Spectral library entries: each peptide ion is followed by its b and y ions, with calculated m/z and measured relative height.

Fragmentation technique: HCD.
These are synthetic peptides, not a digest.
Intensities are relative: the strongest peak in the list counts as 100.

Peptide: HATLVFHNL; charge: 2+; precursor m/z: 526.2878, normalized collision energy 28
BEGIN PEAKS
#1 132.102=4 = y1+
#2 209.103=100 = b2+
#3 246.145=20 = y2+
#4 310.151=11 = b3+
#5 383.204=41 = y3+
#6 403.719=67 = b7++
#7 423.235=12 = b4+
#8 460.741=79 = b8++
#9 522.303=29 = b5+
#10 530.272=24 = y4+
#11 629.341=9 = y5+
#12 669.372=74 = b6+
#13 742.425=9 = y6+
#14 806.431=14 = b7+
#15 843.472=58 = y7+
#16 914.509=33 = y8+
#17 920.474=1 = b8+
END PEAKS

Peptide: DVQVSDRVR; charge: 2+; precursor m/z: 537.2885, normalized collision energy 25
BEGIN PEAKS
#1 175.119=17 = y1+
#2 215.103=8 = b2+
#3 343.161=25 = b3+
#4 366.212=4 = y6++
#5 430.241=13 = y7++
#6 430.288=33 = y3+
#7 442.230=10 = b4+
#8 479.775=100 = y8++
#9 632.347=8 = y5+
#10 644.289=6 = b6+
#11 731.416=8 = y6+
#12 800.390=4 = b7+
#13 859.474=4 = y7+
#14 899.458=17 = b8+
END PEAKS

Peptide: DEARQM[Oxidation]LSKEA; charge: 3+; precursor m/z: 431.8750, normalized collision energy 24
BEGIN PEAKS
#1 236.611=2 = b4++
#2 245.077=19 = b2+
#3 300.640=2 = b5++
#4 347.193=1 = y3+
#5 374.158=4 = b6++
#6 434.225=8 = y4+
#7 489.755=12 = y8++
#8 525.274=100 = y9++
#9 547.309=5 = y5+
#10 589.795=4 = y10++
#11 600.274=2 = b5+
#12 602.785=2 = b10++
#13 694.344=1 = y6+
#14 747.309=1 = b6+
END PEAKS

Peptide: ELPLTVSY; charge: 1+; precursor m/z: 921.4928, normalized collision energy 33
BEGIN PEAKS
#1 182.081=8 = y1+
#2 243.134=52 = b2+
#3 269.113=73 = y2+
#4 340.187=58 = b3+
#5 368.182=8 = y3+
#6 453.271=17 = b4+
#7 469.229=10 = y4+
#8 554.318=29 = b5+
#9 582.313=3 = y5+
#10 653.387=12 = b6+
#11 679.366=100 = y6+
#12 740.419=5 = b7+
#13 792.450=2 = y7+
END PEAKS

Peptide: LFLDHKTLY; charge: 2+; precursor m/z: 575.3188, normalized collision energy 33
BEGIN PEAKS
#1 182.081=100 = y1+
#2 261.160=70 = b2+
#3 295.165=25 = y2+
#4 331.187=12 = y5++
#5 388.701=12 = y6++
#6 428.240=13 = b7++
#7 445.243=30 = y7++
#8 484.782=9 = b8++
#9 518.777=49 = y8++
#10 524.308=20 = y4+
#11 626.330=8 = b5+
#12 661.367=33 = y5+
#13 754.425=13 = b6+
#14 776.394=34 = y6+
#15 855.472=24 = b7+
#16 1036.546=12 = y8+
END PEAKS

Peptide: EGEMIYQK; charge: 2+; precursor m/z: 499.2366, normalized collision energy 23
BEGIN PEAKS
#1 147.113=39 = y1+
#2 187.071=4 = b2+
#3 275.171=14 = y2+
#4 316.114=5 = b3+
#5 341.683=5 = y5++
#6 438.235=100 = y3+
#7 551.319=52 = y4+
#8 560.238=2 = b5+
#9 682.359=33 = y5+
#10 811.402=6 = y6+
#11 851.360=4 = b7+
#12 868.423=3 = y7+
END PEAKS

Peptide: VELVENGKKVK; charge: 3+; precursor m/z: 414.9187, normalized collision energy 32
BEGIN PEAKS
#1 147.113=30 = y1+
#2 229.118=70 = b2+
#3 246.181=15 = y2+
#4 337.221=9 = y6++
#5 342.202=9 = b3+
#6 374.276=20 = y3+
#7 401.743=18 = y7++
#8 451.277=45 = y8++
#9 502.371=3 = y4+
#10 507.819=36 = y9++
#11 559.393=23 = y5+
#12 572.340=9 = y10++
#13 673.436=42 = y6+
#14 802.478=100 = y7+
#15 901.547=40 = y8+
END PEAKS

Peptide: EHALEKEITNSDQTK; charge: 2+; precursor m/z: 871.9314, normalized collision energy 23
BEGIN PEAKS
#1 248.160=18 = y2+
#2 267.109=59 = b2+
#3 338.146=47 = b3+
#4 376.219=47 = y3+
#5 451.230=18 = b4+
#6 580.273=65 = b5+
#7 692.321=35 = y6+
#8 708.367=18 = b6+
#9 738.881=71 = y13++
#10 793.369=65 = y7+
#11 798.879=53 = b14++
#12 807.410=100 = y14++
#13 837.410=18 = b7+
#14 906.453=47 = y8+
#15 950.494=47 = b8+
#16 1035.495=71 = y9+
#17 1051.542=12 = b9+
#18 1163.590=47 = y10+
#19 1292.633=53 = y11+
#20 1367.644=35 = b12+
#21 1405.717=41 = y12+
#22 1476.754=29 = y13+
END PEAKS